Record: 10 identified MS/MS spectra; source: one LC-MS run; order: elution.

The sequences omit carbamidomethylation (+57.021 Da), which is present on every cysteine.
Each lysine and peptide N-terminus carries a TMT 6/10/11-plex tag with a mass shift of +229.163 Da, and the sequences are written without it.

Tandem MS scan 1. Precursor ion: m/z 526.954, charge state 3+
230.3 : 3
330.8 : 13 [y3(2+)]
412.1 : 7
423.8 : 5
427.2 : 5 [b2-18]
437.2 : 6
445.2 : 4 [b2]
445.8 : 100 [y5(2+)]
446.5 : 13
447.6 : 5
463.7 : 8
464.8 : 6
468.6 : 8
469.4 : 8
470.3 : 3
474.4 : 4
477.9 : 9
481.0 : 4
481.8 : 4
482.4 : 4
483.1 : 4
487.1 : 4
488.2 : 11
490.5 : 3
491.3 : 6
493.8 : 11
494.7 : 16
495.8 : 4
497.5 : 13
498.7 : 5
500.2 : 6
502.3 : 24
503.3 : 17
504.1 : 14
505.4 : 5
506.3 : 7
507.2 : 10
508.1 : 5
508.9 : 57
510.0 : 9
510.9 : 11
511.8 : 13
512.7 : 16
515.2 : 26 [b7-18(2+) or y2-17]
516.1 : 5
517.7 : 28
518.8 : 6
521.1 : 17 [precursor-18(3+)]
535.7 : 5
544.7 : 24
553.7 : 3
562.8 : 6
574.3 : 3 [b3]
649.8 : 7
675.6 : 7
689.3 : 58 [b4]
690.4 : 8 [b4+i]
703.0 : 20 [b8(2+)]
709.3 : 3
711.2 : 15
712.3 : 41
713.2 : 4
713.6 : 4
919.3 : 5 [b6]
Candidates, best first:
1. SQEDTEQKR (prob. 0.90)

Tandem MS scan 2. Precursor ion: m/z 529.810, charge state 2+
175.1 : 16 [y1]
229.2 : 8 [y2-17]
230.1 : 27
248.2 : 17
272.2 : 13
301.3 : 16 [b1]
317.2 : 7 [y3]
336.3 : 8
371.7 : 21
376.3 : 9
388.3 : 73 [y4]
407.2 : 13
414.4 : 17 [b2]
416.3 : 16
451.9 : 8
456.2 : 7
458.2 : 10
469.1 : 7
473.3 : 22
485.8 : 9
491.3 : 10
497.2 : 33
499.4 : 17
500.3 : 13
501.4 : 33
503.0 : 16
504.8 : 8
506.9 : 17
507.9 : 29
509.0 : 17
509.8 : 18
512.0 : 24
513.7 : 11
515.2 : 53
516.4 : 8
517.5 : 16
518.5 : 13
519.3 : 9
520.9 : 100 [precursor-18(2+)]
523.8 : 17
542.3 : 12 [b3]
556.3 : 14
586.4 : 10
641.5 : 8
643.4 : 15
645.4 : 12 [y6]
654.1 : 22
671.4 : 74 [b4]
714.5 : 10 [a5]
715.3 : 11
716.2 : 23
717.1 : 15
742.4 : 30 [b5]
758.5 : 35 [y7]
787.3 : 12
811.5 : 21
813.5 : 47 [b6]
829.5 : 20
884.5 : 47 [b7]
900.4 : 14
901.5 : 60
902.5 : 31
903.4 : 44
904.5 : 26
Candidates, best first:
1. ALQEAAAR (prob. 0.99)

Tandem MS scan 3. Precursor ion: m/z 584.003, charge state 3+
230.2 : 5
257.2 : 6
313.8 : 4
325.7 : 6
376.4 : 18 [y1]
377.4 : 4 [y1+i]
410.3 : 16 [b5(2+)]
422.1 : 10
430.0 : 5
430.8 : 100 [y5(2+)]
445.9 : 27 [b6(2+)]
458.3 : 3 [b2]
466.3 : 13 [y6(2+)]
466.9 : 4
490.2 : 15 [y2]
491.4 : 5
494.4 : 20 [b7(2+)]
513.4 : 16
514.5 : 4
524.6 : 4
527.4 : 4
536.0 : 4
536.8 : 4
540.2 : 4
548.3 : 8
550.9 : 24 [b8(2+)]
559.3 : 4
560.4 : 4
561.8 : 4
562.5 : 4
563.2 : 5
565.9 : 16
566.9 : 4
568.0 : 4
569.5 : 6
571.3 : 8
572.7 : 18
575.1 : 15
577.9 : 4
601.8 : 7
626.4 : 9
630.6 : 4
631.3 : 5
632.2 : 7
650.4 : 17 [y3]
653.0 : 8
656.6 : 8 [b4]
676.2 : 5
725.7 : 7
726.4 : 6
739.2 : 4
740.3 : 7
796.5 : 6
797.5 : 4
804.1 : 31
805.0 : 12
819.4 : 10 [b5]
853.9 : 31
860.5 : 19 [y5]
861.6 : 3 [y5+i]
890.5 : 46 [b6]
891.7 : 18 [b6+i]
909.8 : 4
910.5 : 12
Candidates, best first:
1. EVVVYAPLCNK (prob. 0.99)

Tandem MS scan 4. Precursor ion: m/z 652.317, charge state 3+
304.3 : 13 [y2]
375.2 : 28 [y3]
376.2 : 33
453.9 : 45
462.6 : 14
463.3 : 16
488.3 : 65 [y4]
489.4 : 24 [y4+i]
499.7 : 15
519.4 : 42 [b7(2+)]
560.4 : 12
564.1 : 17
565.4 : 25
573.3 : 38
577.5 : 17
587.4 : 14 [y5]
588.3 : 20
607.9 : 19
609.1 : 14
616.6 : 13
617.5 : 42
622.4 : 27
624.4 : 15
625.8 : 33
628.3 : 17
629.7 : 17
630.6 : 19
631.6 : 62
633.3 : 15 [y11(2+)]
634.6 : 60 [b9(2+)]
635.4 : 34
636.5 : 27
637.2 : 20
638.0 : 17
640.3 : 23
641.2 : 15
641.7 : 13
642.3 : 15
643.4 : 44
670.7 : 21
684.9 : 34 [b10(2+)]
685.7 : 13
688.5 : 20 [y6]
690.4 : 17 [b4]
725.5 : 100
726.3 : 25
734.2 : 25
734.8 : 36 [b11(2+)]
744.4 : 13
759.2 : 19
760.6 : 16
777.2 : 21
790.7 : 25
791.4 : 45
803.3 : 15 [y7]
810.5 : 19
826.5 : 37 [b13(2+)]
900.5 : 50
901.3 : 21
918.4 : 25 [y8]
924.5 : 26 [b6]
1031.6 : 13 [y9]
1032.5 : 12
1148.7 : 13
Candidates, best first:
1. DCGQSFLDDTVIAER (prob. 0.99)

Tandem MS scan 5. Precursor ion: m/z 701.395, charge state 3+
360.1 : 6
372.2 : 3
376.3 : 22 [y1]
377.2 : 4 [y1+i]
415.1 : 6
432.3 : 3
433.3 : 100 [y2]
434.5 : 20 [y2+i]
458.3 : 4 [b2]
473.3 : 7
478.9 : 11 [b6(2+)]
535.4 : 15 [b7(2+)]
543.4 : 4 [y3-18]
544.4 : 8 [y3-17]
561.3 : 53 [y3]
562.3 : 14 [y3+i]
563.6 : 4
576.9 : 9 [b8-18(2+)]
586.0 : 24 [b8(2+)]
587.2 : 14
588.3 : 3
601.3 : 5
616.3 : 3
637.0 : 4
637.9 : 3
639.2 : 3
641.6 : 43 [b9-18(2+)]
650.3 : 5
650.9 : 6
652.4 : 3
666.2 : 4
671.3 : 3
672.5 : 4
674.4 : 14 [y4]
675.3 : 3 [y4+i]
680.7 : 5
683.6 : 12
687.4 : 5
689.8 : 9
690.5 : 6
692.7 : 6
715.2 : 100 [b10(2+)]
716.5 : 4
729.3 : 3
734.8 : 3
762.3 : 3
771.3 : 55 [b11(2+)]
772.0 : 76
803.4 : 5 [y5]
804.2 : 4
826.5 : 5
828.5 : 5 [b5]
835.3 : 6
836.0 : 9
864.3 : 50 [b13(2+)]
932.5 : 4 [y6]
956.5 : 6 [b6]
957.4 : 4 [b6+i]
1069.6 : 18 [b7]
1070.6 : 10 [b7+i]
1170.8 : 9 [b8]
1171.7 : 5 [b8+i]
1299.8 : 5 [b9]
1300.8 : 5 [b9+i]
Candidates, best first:
1. EVEIQQLTEELQGK (prob. 0.99)

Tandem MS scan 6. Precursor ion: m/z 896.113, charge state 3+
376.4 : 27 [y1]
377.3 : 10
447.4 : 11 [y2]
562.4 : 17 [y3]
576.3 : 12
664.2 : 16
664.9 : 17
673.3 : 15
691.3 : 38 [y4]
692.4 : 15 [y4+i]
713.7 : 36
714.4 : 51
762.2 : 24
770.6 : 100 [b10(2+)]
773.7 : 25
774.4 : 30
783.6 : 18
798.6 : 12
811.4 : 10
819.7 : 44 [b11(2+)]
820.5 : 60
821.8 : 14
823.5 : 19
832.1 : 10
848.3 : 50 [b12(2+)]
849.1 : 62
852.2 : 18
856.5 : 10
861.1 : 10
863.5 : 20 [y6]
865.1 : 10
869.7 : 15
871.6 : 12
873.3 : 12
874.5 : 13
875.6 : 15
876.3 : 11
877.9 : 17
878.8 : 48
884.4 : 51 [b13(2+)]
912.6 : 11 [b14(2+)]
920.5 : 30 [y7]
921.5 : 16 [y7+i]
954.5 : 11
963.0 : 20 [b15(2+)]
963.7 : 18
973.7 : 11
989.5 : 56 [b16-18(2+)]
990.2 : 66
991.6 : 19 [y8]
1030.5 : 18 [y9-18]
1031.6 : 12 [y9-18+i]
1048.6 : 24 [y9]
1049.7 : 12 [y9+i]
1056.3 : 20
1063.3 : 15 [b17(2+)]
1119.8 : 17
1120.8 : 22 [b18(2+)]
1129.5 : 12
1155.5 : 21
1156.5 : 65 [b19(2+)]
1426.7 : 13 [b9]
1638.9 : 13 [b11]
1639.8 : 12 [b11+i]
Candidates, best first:
1. CFCVECLEVLVGAGTAEDAK (prob. 0.99)

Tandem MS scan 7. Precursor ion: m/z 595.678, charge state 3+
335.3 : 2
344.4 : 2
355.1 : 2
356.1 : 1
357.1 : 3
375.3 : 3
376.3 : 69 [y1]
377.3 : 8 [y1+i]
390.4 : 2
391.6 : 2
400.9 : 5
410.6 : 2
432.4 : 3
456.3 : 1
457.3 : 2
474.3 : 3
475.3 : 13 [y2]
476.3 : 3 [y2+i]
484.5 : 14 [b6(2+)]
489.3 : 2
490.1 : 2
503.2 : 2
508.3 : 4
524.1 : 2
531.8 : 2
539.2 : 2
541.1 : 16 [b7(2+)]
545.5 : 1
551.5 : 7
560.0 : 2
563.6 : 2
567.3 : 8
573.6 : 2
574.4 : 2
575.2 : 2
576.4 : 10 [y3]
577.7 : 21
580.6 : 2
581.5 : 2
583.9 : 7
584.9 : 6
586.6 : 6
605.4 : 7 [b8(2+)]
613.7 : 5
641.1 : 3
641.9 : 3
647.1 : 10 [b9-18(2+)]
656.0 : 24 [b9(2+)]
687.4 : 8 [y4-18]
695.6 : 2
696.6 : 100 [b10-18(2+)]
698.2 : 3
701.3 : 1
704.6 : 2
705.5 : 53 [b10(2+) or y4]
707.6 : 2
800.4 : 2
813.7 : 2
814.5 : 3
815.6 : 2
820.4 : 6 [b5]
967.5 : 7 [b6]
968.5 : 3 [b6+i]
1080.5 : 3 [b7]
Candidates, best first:
1. NFSELFLETVK (prob. 0.99)

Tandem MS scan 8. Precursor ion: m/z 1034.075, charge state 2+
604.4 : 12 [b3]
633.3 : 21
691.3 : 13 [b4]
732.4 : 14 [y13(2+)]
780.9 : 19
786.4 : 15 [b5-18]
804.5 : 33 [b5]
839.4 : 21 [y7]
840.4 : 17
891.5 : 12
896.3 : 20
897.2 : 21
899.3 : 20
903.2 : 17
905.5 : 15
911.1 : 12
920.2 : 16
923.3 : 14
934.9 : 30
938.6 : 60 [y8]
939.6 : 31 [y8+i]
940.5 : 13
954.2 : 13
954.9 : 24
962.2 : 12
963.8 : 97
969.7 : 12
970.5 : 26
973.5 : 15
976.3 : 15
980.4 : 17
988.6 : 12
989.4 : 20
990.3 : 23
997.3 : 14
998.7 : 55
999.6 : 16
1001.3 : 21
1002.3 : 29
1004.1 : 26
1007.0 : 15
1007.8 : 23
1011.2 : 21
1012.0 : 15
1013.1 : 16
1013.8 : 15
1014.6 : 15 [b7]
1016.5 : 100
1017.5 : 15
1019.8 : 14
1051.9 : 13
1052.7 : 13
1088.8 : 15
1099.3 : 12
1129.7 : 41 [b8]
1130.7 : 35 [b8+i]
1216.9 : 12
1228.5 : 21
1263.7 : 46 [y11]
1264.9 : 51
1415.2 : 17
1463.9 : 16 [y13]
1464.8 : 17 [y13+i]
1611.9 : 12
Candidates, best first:
1. NLFSLPIDVPFSGLYR (prob. 0.90)

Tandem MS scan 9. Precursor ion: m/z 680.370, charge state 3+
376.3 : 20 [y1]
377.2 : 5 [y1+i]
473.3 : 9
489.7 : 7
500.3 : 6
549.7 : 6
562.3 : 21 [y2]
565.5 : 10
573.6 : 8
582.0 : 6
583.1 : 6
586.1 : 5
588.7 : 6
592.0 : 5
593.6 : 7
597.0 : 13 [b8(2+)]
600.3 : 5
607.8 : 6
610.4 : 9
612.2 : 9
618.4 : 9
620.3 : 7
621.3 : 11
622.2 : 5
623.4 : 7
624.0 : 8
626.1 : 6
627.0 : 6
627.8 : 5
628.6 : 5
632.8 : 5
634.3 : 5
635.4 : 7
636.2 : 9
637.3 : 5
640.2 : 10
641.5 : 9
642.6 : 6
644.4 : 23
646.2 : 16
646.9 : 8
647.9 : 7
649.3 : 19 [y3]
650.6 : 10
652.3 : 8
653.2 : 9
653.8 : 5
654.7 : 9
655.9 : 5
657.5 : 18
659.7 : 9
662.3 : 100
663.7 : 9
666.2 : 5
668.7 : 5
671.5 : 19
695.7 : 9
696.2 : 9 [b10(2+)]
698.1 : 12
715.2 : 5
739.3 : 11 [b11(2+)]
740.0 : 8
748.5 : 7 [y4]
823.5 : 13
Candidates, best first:
1. GFSWWPAMVVSWK (prob. 0.90)

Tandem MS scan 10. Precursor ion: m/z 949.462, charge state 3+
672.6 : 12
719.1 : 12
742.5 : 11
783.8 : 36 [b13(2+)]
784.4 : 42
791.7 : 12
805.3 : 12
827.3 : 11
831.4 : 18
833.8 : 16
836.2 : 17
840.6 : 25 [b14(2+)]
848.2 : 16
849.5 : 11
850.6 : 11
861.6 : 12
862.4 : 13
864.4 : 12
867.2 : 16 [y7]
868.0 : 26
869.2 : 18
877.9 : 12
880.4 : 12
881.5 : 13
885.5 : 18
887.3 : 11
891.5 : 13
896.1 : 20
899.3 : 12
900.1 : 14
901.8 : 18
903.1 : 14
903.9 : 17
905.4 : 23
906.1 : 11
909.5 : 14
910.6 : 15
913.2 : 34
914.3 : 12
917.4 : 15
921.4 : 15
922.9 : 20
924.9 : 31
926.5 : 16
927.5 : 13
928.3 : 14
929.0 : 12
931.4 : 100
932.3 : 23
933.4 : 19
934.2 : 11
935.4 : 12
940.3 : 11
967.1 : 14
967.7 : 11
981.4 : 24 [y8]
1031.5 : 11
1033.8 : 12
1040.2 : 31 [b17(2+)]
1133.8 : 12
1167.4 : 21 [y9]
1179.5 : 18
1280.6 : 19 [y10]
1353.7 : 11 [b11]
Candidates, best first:
1. NPVESIANEAVNVLWNVCECSGR (prob. 0.90)

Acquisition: The sample derives from Mus musculus. CAPTURE2.0 biotin pull-down eluates digested on S-Trap micro columns, TMTsixplex labelled and pooled; nanoLC on ACQUITY BEH C18 column coupled to Orbitrap Eclipse Tribrid, LC-MS/MS. Sample details: strain: embryonic stem cells; material: cells; extract: CAPTURE2.0 biotin pull-down (biotinylated dCas9 with MIR-targeting sgRNAs). The digestion used trypsin. Precursors were fragmented using CID; instrument: Orbitrap Eclipse. Fragment tolerance: 0.5 m/z.